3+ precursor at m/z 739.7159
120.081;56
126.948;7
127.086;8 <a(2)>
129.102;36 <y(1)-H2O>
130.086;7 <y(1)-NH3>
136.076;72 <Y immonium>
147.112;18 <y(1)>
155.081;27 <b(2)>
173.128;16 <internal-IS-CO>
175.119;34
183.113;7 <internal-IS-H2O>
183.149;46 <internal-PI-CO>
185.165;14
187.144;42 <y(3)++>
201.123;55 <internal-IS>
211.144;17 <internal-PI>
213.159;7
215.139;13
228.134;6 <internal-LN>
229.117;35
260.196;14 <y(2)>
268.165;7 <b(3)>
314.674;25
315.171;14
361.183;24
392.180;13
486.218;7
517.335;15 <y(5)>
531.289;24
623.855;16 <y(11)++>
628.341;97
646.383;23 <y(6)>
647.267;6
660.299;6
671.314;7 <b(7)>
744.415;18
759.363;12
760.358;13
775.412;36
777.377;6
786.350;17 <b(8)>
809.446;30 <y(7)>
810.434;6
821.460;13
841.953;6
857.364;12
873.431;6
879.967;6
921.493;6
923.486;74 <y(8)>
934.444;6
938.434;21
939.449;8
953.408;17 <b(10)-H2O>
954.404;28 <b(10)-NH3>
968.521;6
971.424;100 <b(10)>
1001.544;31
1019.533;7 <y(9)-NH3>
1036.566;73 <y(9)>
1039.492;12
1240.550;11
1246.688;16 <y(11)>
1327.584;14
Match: GPISC(cam)GVDANPLLNYESGIIK
Certainty: 99%
Alternatives: none close
PTMs: carbamidomethylation on C5
Elemental formula: C97H157N25O32S
Precursor mass error: +5.0 ppm
Residues the ladder does not order: G1-P2, S4-V7, A9-N10, P11-L12, S17-G18
Probable second peptide in the scan: DLYANTVLSGGSTMYPGISDR (3+, m/z 739.69): y(1) at 175.119 | b(2) at 229.117 | b(3) at 392.180 | b(7) at 777.377 | y(8) at 938.434 | y(9) at 1039.492

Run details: enzyme=trypsin. Fragmentation type: HCD.